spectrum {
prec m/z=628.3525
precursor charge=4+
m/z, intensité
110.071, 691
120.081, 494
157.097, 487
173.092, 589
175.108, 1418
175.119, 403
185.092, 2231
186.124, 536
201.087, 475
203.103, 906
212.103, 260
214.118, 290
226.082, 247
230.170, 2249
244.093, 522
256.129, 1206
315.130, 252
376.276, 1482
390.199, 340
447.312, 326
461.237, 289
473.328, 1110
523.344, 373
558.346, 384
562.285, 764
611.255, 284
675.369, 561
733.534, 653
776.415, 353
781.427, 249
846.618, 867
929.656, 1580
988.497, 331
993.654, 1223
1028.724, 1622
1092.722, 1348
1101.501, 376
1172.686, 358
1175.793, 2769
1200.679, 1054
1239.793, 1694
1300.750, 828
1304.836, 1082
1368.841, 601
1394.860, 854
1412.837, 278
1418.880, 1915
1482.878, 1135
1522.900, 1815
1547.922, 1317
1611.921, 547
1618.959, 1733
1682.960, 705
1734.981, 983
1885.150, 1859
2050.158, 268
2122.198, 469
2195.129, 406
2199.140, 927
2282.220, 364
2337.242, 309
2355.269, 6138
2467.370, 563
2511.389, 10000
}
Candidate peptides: {"(+229.16)-C(+57.02)ATITPDEK(+229.16)RVEEFK(+229.16)": "fairly high"}
Modified residues: a TMT 6/10/11-plex tag on the N-terminus, carbamidomethylation on C1, a TMT 6/10/11-plex tag on K9 and a TMT 6/10/11-plex tag on K15
Error: -0.4 ppm
Backbone bonds with an ion: 9 of 14
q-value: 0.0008
Protein: Isocitrate dehydrogenase [NADP] cytoplasmic (IDH1, O75874)
Location: 73-87
Species: Homo sapiens
Observed mass: 2509.381 Da
Fragment annotation:
  120.081 imm F
  230.170 whole tag
  376.276 y_1
  390.199 b_1
  461.237 b_2
  523.344 y_2
  562.285 b_3
  675.369 b_4
  776.415 b_5
  781.427 y_4
  988.497 b_7
  1522.900 y_8
  1734.981 y_10
  2050.158 y_13

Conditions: The biological material was derived from Homo sapiens. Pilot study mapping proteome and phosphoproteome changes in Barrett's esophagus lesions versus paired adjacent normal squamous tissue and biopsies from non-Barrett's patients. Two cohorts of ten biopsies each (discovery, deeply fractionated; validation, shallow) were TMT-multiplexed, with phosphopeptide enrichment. Recorded for this sample: material: esophageal biopsy; multiplexed: Barrett's esophagus, paired adjacent normal and non-Barrett's control biopsies. Digestion: trypsin. Acquisition was done on Q Exactive HF-X. Where isotope peaks gave a fragment's charge, it was converted to its singly charged m/z.